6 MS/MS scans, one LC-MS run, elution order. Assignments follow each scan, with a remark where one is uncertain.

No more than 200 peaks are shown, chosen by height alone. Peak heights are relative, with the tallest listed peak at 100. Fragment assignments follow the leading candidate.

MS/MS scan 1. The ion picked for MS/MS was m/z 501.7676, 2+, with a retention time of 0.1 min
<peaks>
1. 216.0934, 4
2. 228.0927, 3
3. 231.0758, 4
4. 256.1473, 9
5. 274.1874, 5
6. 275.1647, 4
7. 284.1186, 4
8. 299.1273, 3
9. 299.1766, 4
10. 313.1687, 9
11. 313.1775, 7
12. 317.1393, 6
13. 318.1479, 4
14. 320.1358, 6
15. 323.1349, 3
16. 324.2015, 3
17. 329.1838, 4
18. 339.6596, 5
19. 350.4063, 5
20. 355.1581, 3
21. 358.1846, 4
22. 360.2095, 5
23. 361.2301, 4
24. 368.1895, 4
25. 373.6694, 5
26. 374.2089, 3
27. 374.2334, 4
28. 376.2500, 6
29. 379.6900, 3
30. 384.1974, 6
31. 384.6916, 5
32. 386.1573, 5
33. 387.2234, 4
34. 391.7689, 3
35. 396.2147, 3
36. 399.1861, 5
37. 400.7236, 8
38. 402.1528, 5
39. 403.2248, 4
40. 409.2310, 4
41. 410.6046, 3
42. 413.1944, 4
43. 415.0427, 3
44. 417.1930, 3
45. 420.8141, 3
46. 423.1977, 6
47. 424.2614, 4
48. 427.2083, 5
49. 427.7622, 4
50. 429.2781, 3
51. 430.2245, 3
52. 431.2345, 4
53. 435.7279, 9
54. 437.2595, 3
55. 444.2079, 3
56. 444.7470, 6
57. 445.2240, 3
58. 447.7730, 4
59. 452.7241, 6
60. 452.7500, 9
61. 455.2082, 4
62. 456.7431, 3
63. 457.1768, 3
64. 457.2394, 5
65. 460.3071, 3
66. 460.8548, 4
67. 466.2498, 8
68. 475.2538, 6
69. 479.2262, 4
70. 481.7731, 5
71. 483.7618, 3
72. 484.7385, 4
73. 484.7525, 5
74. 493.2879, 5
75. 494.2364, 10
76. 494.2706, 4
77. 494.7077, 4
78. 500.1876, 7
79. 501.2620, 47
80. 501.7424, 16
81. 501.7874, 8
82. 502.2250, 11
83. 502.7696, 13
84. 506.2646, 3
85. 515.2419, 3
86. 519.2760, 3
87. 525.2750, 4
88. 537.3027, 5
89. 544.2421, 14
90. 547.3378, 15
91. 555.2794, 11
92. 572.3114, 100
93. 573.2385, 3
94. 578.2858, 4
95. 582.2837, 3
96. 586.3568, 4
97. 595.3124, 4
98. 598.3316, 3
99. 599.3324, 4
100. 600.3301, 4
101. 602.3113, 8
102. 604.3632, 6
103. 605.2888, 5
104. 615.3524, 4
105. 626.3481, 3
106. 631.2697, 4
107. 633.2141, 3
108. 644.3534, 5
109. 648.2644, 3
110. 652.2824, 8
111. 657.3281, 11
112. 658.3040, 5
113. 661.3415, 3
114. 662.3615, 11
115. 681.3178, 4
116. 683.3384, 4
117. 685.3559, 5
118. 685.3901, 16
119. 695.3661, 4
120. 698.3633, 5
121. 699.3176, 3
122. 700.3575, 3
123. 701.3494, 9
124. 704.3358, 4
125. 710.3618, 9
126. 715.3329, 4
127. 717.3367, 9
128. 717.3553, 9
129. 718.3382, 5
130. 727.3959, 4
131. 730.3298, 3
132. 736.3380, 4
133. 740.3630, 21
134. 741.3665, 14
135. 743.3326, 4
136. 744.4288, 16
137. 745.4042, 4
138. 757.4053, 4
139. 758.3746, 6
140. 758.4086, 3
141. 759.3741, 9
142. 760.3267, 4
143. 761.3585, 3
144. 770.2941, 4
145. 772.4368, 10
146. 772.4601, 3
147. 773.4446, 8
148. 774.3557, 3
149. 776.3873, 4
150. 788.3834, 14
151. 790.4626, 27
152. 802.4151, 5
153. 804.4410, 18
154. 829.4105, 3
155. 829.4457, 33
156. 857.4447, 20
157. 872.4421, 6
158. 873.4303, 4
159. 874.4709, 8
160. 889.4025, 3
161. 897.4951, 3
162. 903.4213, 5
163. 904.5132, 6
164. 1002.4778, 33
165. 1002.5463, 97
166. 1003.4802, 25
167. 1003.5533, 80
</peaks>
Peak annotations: 299.1273 -> b4-H2O, 317.1393 -> b4, 430.2245 -> b5, 456.7431 -> y9-H2O^2, 457.2394 -> y9-NH3^2, 475.2538 -> y4, 555.2794 -> y5-NH3, 572.3114 -> y5, 681.3178 -> b8-H2O, 685.3901 -> y6, 699.3176 -> b8, 772.4368 -> y7, 773.4446 -> y7 iso1, 829.4457 -> y8
Sequence: ATGSLPDGRK with an M+1 precursor
Posterior probability: 0.98

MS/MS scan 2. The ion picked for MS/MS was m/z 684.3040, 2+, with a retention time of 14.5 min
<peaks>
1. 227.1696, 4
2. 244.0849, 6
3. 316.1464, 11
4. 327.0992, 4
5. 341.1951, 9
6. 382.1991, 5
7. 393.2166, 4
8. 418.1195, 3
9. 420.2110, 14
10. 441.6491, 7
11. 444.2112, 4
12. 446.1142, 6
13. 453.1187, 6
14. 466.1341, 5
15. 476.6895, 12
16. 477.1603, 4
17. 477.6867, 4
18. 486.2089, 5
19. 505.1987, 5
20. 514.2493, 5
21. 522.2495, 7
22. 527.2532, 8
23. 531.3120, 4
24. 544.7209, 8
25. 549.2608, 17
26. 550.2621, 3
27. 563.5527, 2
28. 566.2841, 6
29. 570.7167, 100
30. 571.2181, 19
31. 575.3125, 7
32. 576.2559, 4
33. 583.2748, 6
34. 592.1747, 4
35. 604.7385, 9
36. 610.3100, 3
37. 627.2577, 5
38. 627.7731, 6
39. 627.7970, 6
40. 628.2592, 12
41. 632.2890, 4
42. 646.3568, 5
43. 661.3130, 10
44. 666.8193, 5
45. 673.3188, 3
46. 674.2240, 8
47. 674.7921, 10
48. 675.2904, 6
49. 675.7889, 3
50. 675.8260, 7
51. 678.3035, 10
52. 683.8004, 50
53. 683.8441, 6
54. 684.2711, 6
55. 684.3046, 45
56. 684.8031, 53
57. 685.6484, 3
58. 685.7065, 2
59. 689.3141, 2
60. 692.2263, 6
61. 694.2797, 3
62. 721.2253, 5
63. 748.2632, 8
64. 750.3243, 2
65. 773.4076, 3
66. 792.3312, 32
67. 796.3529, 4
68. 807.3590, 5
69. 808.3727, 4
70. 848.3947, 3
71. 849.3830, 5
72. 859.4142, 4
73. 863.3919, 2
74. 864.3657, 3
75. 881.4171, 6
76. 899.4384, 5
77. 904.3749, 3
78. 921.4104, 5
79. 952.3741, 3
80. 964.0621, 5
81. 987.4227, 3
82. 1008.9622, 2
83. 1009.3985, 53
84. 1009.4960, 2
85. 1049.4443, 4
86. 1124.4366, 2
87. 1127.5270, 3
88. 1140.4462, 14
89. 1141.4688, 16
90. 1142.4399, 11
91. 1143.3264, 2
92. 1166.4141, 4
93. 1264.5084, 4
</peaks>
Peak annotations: 420.2110 -> y4, 476.6895 -> y8^2, 505.1987 -> y9^2, 549.2608 -> y5, 550.2621 -> y5 iso1, 570.7167 -> y10^2, 571.2181 -> y10^2 iso1, 627.2577 -> y11^2, 661.3130 -> a6, 674.7921 -> precursor-H2O^2, 675.2904 -> precursor-H2O^2 iso1, 675.7889 -> precursor-H2O^2 iso2, 678.3035 -> y6, 683.8004 -> precursor^2, 684.3046 -> precursor^2 iso1, 684.8031 -> precursor^2 iso2, 689.3141 -> b6, 792.3312 -> y7, 952.3741 -> y8, 1009.3985 -> y9, 1140.4462 -> y10
Sequence: LIMGC[Carbamidomethyl]NEETGSR with an M+1 precursor
Posterior probability: 0.99

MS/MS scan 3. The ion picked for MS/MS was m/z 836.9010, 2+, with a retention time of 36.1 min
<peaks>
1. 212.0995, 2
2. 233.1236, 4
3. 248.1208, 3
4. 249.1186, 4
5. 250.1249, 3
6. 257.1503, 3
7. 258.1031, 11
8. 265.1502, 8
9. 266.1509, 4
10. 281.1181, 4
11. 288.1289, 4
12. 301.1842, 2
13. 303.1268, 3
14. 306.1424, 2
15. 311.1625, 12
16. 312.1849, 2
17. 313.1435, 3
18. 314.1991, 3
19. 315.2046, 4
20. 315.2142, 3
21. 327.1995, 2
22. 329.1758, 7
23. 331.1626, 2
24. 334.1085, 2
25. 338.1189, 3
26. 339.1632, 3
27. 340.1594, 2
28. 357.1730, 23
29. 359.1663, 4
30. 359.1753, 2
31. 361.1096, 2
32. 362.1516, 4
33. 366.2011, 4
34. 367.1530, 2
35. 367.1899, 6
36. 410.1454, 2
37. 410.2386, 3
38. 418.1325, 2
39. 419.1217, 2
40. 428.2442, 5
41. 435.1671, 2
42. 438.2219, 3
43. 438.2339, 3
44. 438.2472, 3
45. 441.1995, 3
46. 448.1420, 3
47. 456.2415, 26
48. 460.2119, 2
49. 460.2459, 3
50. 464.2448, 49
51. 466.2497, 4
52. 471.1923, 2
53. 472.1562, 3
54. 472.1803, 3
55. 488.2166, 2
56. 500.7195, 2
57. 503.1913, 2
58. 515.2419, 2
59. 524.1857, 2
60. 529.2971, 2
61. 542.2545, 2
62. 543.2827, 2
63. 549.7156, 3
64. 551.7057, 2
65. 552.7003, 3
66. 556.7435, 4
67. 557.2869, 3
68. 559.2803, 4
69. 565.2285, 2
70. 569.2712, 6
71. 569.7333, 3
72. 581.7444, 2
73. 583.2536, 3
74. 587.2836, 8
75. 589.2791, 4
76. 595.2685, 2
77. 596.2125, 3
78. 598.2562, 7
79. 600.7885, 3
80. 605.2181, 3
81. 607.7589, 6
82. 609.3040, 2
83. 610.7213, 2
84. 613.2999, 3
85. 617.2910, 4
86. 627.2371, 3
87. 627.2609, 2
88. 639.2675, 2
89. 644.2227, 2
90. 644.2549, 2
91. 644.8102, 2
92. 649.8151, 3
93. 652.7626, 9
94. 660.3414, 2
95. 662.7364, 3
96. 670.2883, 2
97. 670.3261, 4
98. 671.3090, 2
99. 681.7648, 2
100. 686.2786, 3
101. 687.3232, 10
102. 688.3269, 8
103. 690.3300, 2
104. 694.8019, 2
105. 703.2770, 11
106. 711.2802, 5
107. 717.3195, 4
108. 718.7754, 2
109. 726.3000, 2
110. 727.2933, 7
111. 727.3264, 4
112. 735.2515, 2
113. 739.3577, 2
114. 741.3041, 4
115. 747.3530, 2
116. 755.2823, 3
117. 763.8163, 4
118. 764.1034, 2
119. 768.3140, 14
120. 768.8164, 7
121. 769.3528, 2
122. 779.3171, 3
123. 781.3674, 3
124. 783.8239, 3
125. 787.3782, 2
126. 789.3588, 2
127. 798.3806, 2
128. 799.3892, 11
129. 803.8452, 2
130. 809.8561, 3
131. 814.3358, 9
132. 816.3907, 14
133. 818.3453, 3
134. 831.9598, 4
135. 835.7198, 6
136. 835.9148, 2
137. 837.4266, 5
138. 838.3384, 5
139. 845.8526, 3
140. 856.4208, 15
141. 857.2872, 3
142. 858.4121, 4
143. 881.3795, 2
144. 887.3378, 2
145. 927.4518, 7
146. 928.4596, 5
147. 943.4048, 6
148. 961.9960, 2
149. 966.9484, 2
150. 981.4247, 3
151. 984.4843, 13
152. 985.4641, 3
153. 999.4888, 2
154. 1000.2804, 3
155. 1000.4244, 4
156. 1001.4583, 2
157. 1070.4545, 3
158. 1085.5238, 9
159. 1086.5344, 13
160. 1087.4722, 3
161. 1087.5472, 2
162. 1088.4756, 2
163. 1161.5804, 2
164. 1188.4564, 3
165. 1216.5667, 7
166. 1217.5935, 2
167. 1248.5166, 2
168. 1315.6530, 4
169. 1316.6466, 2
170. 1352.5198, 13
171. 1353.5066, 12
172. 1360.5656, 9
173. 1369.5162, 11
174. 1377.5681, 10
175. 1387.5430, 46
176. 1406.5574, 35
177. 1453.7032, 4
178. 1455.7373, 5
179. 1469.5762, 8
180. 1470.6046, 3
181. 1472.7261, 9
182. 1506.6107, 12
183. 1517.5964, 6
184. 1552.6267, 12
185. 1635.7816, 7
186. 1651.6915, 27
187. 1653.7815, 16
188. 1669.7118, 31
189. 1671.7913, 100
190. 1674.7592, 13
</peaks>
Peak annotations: 258.1031 -> b3, 327.1995 -> internal-AGVV, 339.1632 -> b4-H2O, 357.1730 -> b4, 367.1899 -> y3, 438.2339 -> b5-H2O, 456.2415 -> b5, 464.2448 -> y4, 569.2712 -> b6-H2O, 587.2836 -> b6, 649.8151 -> y13-NH3^2, 670.3261 -> b7-H2O, 798.3806 -> b9-H2O, 799.3892 -> y7, 816.3907 -> b9, 856.4208 -> y8, 927.4518 -> y9, 928.4596 -> y9 iso1, 984.4843 -> y10, 1085.5238 -> y11, 1086.5344 -> y11 iso1, 1087.5472 -> y11 iso2, 1216.5667 -> y12, 1315.6530 -> y13, 1316.6466 -> y13 iso1, 1453.7032 -> y15-H2O, 1671.7913 -> precursor
Sequence: EAGVVMTGAGATYPYGK with an M+1 precursor
Posterior probability: 0.99

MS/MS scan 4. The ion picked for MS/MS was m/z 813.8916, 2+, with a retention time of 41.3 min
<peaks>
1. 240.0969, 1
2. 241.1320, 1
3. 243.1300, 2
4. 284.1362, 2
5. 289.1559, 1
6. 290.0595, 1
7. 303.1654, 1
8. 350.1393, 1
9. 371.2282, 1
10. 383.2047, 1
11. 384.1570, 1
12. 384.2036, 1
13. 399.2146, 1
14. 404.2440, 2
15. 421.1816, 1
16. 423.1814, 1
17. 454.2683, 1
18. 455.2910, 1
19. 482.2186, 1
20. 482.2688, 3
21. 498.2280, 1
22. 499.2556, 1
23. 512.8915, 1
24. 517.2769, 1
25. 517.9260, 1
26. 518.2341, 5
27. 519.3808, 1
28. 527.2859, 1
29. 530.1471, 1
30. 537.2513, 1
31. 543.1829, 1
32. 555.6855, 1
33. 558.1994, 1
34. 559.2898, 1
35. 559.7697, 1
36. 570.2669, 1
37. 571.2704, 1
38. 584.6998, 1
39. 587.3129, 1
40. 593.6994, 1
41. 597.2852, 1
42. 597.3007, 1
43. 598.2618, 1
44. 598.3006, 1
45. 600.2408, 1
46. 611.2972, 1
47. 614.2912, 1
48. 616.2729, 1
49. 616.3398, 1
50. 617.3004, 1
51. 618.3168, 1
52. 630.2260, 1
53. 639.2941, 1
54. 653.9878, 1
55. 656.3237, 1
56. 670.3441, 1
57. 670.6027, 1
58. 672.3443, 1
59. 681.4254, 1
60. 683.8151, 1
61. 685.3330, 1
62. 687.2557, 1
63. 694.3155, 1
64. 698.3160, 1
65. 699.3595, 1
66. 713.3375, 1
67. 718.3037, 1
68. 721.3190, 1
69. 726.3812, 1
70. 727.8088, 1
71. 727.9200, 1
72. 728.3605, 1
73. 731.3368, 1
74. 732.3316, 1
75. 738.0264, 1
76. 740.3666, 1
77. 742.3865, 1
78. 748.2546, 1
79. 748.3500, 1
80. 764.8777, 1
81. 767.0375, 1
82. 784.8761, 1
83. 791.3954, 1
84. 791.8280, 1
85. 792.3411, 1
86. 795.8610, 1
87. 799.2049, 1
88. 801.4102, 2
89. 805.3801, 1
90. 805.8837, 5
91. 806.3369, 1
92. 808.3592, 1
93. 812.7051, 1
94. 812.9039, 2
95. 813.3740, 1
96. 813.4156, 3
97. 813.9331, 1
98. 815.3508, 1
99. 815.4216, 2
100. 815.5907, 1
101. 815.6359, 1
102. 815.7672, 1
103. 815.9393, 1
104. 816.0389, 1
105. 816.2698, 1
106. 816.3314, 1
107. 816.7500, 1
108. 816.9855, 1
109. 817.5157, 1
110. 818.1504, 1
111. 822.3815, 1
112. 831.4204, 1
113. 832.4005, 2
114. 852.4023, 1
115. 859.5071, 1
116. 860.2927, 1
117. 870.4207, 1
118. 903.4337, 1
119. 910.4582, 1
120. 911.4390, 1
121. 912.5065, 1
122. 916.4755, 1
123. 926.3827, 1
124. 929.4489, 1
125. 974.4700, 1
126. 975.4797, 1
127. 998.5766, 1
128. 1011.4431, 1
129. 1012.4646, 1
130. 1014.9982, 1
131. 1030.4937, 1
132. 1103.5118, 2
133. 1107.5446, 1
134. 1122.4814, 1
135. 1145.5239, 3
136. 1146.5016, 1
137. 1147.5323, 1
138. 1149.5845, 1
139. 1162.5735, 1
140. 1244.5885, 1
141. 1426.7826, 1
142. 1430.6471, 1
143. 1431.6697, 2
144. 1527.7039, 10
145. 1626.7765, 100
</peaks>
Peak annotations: 289.1559 -> y2, 383.2047 -> b3, 482.2688 -> b4, 499.2556 -> y4-H2O, 517.2769 -> y4, 597.3007 -> b5, 598.3006 -> b5 iso1, 616.3398 -> y5, 694.3155 -> b6-H2O, 801.4102 -> y7, 805.3801 -> precursor-NH3^2, 808.3592 -> b7-H2O, 1011.4431 -> b9, 1012.4646 -> y9-H2O, 1030.4937 -> y9, 1145.5239 -> y10, 1244.5885 -> y11, 1430.6471 -> y12, 1527.7039 -> y13, 1626.7765 -> precursor
Sequence: VPWVDDNGQVQ[Deamidated]VNR
Posterior probability: 0.45
Alternatives: VPWVDDNGQVQVN[Deamidated]R, 0.35
Same sequence; the site is what is uncertain.

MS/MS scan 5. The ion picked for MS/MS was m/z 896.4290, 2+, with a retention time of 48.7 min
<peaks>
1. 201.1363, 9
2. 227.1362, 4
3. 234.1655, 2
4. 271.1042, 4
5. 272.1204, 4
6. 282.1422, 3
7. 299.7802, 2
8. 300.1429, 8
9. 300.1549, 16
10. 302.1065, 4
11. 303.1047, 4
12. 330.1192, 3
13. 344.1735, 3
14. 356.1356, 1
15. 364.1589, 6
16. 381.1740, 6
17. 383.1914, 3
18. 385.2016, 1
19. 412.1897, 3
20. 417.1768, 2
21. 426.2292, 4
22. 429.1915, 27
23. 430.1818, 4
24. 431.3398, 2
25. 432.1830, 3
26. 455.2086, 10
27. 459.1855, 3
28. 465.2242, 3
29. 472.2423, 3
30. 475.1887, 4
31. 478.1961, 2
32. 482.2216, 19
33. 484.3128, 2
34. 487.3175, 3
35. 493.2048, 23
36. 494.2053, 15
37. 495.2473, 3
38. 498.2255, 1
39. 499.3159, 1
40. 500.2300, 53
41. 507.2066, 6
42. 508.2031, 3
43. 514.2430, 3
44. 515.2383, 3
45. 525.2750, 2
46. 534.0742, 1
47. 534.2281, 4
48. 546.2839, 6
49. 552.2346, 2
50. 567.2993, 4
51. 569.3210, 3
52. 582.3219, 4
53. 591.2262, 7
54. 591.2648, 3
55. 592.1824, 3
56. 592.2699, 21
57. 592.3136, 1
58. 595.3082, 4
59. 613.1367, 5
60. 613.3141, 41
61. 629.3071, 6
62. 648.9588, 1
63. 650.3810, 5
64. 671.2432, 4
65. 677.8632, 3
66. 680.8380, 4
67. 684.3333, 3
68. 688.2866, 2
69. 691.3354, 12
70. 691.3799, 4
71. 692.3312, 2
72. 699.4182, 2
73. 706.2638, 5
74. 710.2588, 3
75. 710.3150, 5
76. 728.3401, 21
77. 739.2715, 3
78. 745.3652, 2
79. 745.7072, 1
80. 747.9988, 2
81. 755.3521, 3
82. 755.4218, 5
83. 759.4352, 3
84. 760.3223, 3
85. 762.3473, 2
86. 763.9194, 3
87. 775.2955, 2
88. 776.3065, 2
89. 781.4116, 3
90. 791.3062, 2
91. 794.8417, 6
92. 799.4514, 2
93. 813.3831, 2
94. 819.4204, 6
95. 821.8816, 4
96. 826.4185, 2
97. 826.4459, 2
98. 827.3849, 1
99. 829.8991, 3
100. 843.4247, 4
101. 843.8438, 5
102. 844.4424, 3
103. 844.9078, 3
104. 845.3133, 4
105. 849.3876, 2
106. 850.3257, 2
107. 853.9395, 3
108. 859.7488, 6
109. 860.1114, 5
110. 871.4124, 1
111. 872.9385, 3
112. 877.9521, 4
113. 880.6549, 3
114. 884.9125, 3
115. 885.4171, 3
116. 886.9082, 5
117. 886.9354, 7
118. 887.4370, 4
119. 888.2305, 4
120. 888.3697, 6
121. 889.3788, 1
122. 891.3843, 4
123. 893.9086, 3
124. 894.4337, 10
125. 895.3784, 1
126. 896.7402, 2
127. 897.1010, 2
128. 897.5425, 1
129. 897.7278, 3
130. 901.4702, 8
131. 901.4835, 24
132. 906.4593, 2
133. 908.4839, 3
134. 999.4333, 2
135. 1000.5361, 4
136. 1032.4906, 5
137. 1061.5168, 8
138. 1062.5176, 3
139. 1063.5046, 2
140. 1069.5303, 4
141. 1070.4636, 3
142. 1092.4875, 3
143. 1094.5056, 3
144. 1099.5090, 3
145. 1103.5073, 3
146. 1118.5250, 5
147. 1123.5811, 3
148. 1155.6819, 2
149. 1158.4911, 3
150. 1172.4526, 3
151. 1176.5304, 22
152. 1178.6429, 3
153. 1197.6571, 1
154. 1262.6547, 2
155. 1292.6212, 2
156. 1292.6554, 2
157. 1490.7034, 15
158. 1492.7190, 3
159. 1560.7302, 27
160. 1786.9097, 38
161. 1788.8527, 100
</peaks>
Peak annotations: 272.1204 -> internal-AEA, 282.1422 -> b3-H2O, 300.1549 -> b3, 364.1589 -> y3, 429.1915 -> b4, 475.1887 -> y4-H2O, 482.2216 -> b5-H2O, 493.2048 -> y4, 494.2053 -> y4 iso1, 500.2300 -> b5, 592.2699 -> y5, 595.3082 -> b6-H2O, 613.3141 -> b6, 680.8380 -> y12^2, 691.3354 -> y6, 728.3401 -> b7, 821.8816 -> y15-NH3^2, 888.3697 -> b8, 889.3788 -> b8 iso1, 901.4835 -> y8, 1061.5168 -> y9, 1062.5176 -> y9 iso1, 1176.5304 -> y10, 1560.7302 -> y14
Sequence: EVAEAIDC[Carbamidomethyl]PLVVEGC[Carbamidomethyl]K with an M+3 precursor
Posterior probability: 0.99

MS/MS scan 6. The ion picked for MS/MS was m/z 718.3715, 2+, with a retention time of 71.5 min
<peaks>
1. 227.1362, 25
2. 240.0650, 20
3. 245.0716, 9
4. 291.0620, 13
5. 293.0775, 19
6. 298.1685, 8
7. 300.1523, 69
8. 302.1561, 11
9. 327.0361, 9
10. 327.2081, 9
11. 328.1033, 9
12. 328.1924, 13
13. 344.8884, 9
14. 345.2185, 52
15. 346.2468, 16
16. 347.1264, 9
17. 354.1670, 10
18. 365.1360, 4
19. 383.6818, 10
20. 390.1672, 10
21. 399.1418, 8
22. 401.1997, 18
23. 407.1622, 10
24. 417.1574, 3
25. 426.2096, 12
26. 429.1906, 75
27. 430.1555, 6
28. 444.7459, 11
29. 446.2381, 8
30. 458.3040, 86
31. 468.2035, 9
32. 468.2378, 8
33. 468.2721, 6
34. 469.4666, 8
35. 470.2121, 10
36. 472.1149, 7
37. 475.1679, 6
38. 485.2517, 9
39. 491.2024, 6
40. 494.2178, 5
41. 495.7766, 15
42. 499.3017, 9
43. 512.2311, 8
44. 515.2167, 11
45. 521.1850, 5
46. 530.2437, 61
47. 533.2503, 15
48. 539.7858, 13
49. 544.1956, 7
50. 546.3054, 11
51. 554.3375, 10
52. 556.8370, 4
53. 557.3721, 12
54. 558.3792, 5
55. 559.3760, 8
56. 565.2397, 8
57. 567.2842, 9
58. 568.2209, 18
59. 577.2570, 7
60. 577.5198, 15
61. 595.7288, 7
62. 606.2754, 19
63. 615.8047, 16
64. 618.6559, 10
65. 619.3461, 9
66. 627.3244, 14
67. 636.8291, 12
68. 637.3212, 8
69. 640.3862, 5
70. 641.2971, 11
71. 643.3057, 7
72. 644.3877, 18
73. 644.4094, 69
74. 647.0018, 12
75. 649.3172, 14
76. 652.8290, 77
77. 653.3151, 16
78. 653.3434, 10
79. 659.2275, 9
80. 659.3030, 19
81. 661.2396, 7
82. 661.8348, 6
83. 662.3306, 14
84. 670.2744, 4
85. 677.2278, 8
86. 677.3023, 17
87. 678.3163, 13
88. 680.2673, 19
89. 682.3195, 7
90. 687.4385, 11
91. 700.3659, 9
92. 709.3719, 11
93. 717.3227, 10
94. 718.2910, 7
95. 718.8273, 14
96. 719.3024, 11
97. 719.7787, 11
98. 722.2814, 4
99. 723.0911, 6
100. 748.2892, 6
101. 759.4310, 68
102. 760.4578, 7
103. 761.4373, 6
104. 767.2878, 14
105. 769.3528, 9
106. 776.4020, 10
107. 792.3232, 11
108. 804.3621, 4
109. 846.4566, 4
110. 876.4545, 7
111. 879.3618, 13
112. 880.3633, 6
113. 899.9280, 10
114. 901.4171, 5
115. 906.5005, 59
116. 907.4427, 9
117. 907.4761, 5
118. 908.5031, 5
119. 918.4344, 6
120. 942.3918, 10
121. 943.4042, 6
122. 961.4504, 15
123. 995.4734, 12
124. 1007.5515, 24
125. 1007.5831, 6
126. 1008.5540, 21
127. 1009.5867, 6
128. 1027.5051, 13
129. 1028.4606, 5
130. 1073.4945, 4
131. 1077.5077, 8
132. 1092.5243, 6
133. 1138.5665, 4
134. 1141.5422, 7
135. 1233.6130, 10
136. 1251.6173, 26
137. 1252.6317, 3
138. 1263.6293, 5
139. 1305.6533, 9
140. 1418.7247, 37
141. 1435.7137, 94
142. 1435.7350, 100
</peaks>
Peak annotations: 300.1523 -> b3, 328.1924 -> y3-NH3, 345.2185 -> y3, 401.1997 -> a4, 417.1574 -> internal-ADET, 429.1906 -> b4, 444.7459 -> y8-H2O^2, 458.3040 -> y4, 512.2311 -> b5-H2O, 530.2437 -> b5, 557.3721 -> y5, 558.3792 -> y5 iso1, 644.4094 -> y6, 649.3172 -> a6, 652.8290 -> b12^2, 653.3151 -> y12-NH3^2, 659.3030 -> b6-H2O, 661.8348 -> y12^2, 677.3023 -> b6, 709.3719 -> precursor-H2O^2, 759.4310 -> y7, 792.3232 -> b7, 879.3618 -> b8, 880.3633 -> b8 iso1, 906.5005 -> y8, 1007.5515 -> y9, 1008.5540 -> y9 iso1, 1073.4945 -> b10-H2O, 1233.6130 -> y11-H2O, 1251.6173 -> y11, 1305.6533 -> y12-NH3, 1435.7350 -> precursor
Sequence: IADETFDSVLGRL
Posterior probability: 0.99

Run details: Cleavage enzyme: trypsin.